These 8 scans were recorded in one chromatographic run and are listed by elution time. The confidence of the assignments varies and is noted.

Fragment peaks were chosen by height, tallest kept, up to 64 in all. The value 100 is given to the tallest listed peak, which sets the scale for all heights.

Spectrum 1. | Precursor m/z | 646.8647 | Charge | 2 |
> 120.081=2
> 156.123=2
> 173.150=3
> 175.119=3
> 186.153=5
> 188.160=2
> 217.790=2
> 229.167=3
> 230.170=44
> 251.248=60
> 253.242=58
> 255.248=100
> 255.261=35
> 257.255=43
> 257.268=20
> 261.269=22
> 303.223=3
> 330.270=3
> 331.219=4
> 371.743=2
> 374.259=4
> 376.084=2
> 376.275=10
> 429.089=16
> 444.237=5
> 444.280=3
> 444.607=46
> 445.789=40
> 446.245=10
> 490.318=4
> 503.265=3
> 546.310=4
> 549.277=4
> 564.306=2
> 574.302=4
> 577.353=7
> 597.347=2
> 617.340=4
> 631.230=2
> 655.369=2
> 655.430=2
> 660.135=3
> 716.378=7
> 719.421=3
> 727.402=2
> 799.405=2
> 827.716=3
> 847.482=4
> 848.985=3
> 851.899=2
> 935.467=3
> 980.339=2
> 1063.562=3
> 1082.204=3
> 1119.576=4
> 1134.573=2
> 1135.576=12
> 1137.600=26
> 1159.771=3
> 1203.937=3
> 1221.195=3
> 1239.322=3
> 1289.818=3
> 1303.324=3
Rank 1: [TMT6plex]-TN[Deamidated]GAAASNK[TMT6plex] (90%)
Formula: C48[13C]8H95N13[15N]2O19
Theoretical neutral mass: 1291.7138 Da
Mass error: +0.8 ppm
Fragment matches:
230.170: tag ion
303.223: a1
331.219: b1
376.275: y1
446.245: b2
490.318: y2
503.265: b3
546.310: a4
574.302: b4
577.353: y3
716.378: b6
719.421: y5
847.482: y7

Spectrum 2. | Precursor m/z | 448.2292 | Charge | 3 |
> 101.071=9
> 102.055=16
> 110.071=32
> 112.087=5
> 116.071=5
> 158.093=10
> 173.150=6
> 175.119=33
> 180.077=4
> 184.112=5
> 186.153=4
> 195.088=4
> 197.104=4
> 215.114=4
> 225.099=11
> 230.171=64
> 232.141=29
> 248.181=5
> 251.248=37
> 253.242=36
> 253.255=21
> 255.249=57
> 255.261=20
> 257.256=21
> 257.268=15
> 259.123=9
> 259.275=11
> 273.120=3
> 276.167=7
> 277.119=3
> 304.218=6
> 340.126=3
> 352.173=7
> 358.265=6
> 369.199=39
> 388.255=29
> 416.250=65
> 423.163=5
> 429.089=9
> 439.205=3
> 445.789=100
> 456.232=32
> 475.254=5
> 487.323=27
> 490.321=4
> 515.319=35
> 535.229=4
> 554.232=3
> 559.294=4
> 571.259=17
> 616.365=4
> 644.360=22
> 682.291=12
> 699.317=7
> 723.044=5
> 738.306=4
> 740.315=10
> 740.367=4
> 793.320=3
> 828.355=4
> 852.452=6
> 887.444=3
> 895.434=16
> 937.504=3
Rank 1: [TMT6plex]-WVEQDSHGR (99%)
Formula: C55[13C]4H88N17[15N]O18
Theoretical neutral mass: 1341.6629 Da
Mass error: +2.2 ppm
Fragment matches:
101.071: imm Q
102.055: imm E
110.071: imm H
112.087: imm R-NH3
158.093: y1-NH3
175.119: y1
195.088: internal-HG
197.104: internal-SH-CO
215.114: y2-NH3
225.099: internal-SH
230.171: tag ion
232.141: y2
340.126: internal-DSH
352.173: y3-NH3
369.199: y3
388.255: a1
416.250: b1
439.205: y4-NH3
456.232: y4
487.323: a2
515.319: b2
554.232: y5-NH3
571.259: y5
616.365: a3
644.360: b3
682.291: y6-NH3
699.317: y6
828.355: y7
887.444: b5

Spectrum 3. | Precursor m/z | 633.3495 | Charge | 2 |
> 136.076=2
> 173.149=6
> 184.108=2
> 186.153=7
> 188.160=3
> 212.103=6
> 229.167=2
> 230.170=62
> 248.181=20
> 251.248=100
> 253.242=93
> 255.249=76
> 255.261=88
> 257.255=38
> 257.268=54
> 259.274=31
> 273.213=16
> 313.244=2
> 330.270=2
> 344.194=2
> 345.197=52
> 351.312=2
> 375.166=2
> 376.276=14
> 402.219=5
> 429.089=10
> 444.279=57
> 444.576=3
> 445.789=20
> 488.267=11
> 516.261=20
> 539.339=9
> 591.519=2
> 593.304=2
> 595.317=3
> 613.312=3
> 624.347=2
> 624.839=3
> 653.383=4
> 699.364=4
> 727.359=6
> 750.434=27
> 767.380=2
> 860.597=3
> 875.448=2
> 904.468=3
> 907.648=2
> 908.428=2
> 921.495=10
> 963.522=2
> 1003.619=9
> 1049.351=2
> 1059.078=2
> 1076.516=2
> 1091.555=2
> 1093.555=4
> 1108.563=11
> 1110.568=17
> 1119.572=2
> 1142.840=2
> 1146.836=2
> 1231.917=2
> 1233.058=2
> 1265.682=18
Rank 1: [TMT6plex]-N[Deamidated]GNPNYK[TMT6plex] (99%)
Formula: C50[13C]8H90N12[15N]2O17
Theoretical neutral mass: 1264.6817 Da
Mass error: +2.1 ppm
Fragment matches:
136.076: imm Y
230.170: tag ion
345.197: b1
376.276: y1
402.219: b2
488.267: a3
516.261: b3
539.339: y2
613.312: b4
624.347: precursor-H2O^2
624.839: precursor-NH3^2
653.383: y3
699.364: a5
727.359: b5
750.434: y4
904.468: y6-NH3
921.495: y6
1265.682: precursor

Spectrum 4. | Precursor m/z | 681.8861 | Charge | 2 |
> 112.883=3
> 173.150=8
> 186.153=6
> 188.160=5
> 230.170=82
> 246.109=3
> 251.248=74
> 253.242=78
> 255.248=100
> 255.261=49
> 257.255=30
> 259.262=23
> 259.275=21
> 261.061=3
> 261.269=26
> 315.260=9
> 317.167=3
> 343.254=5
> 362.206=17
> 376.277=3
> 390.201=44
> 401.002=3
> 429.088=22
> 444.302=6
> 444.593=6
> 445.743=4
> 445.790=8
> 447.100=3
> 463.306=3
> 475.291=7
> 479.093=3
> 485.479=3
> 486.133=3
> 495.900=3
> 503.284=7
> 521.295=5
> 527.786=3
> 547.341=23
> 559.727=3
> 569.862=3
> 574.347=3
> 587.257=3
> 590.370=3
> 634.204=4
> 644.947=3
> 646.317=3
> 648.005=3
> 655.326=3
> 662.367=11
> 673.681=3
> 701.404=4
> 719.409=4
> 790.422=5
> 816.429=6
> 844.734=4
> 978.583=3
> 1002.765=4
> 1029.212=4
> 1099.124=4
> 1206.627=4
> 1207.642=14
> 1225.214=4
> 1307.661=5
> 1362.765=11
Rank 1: [TMT6plex]-ITEQN[Deamidated]GNK[TMT6plex] (85%)
Formula: C52[13C]8H101N13[15N]2O20
Theoretical neutral mass: 1361.7556 Da
Mass error: +1.5 ppm
Fragment matches:
230.170: tag ion
315.260: a1
343.254: b1
376.277: y1
444.302: b2
547.341: y3
662.367: y4
701.404: b4
790.422: y5
816.429: b5
1362.765: precursor

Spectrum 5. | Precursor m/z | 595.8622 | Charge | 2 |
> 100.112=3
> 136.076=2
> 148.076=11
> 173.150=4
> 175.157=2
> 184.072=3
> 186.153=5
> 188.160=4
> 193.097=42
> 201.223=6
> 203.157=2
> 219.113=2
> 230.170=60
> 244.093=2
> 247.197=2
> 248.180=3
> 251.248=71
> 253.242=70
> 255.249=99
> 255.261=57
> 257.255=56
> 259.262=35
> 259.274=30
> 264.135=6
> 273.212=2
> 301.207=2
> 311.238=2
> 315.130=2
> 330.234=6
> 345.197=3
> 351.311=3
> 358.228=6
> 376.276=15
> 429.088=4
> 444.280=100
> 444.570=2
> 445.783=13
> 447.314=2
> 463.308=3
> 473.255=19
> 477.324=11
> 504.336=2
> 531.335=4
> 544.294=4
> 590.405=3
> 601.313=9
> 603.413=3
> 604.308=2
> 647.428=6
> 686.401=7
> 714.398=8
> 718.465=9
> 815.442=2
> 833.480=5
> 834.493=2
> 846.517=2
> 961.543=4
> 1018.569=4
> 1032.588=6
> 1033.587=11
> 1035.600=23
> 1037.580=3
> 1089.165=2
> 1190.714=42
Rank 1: [TMT6plex]-QDAGLTK[TMT6plex] (85%)
Formula: C46[13C]8H93N11[15N]2O16
Theoretical neutral mass: 1189.7072 Da
Mass error: +2.2 ppm
Fragment matches:
230.170: tag ion
330.234: a1
358.228: b1
376.276: y1
473.255: b2
477.324: y2
544.294: b3
590.405: y3
601.313: b4
647.428: y4
686.401: a5
714.398: b5
718.465: y5
815.442: b6
1190.714: precursor

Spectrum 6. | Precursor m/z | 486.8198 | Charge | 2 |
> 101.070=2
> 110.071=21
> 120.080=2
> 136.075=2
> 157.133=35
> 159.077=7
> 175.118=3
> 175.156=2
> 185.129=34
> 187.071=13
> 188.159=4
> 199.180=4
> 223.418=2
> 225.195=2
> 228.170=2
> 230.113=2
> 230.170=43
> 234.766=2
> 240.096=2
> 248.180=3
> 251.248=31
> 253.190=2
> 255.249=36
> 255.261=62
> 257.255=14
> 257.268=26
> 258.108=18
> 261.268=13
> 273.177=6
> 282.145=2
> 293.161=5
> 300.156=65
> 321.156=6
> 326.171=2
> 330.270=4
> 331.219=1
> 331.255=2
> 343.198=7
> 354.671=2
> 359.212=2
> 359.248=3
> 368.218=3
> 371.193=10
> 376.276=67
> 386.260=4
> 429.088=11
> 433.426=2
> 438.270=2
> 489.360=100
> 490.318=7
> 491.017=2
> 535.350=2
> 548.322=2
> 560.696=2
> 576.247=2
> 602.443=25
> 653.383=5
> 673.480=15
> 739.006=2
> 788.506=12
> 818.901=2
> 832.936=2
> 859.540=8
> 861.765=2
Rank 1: LADAIIK[TMT6plex] (50%); or IADAIIK[TMT6plex] (50%)
Fragment matches for the leading candidate:
157.133: a2
159.077: internal-AD-CO
185.129: b2
187.071: internal-AD
230.170: tag ion
258.108: internal-ADA
282.145: b3-H2O
300.156: b3
343.198: a4
359.248: y1-NH3
371.193: b4
376.276: y1
489.360: y2
602.443: y3
673.480: y4
788.506: y5
859.540: y6

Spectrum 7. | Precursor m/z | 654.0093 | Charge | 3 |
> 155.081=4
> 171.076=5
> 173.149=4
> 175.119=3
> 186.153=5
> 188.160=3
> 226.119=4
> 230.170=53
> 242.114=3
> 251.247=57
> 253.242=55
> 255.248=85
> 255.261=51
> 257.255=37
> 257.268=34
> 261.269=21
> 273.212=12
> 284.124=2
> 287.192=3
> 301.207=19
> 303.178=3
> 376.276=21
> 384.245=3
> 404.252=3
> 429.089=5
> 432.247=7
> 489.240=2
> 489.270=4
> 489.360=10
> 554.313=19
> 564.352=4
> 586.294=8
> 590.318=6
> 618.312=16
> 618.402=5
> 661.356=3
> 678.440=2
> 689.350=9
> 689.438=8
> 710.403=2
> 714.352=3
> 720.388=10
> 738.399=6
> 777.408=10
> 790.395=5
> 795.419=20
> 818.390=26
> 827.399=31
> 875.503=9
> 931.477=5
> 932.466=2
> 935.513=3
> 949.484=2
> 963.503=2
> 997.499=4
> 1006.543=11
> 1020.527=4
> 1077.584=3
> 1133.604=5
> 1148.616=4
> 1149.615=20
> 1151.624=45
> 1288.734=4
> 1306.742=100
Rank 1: [TMT6plex]-GPP[Oxidation]GPSGPAGLP[Oxidation]GAPGEAGR (40%)
Fragment matches:
175.119: y1
230.170: tag ion
287.192: b1
303.178: y3
384.245: b2
489.240: y5
554.313: b4
586.294: y6
710.403: a6
714.352: y8
720.388: b6-H2O
738.399: b6
777.408: b7-H2O
795.419: b7
827.399: y9
935.513: a9
963.503: b9
997.499: y11
1020.527: b10

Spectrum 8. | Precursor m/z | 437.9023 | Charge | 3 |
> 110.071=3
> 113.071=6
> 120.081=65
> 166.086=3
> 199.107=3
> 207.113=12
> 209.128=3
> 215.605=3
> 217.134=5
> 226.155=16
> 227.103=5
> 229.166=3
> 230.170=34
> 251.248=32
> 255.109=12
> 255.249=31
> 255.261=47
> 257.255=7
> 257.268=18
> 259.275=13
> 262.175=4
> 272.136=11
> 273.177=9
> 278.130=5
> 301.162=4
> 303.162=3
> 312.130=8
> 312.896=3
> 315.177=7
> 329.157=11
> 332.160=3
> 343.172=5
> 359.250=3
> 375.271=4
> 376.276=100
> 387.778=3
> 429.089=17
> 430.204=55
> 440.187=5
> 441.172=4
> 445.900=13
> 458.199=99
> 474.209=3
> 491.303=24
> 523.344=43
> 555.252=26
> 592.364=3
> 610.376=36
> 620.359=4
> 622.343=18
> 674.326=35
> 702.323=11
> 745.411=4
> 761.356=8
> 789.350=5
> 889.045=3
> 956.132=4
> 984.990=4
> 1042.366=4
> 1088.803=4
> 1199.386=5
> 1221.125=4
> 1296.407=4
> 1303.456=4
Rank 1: DRGEPFSFK[TMT6plex] (99%)
Formula: C57[13C]4H91N14[15N]O17
Theoretical neutral mass: 1310.6822 Da
Mass error: +2.2 ppm
Fragment matches:
120.081: imm F
199.107: internal-EP-CO
227.103: internal-EP
230.170: tag ion
255.109: b2-NH3
262.175: y2^2
272.136: b2
278.130: b5^2
301.162: a3
312.130: b3-NH3
329.157: b3
332.160: internal-PFS
343.172: internal-RGE
359.250: y1-NH3
376.276: y1
430.204: a4
440.187: b4-H2O
441.172: b4-NH3
458.199: b4
523.344: y2
555.252: b5
592.364: y3-H2O
610.376: y3
674.326: a6
702.323: b6
761.356: a7
789.350: b7

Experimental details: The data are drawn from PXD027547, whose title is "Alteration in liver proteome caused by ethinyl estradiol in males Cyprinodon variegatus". Source species: Cyprinodon variegatus. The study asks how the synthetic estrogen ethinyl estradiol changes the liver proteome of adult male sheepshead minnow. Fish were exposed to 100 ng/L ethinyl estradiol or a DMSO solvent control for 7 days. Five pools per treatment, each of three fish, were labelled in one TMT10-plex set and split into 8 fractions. Conditions of this sample: run type: fraction series; material: liver; sex: male; TMT mix: 5 ethinyl estradiol 100 ng/L pools and 5 solvent control (DMSO) pools; time: 7 days exposure. Protein digestion was performed with trypsin. Instrument of acquisition: LTQ Orbitrap Elite.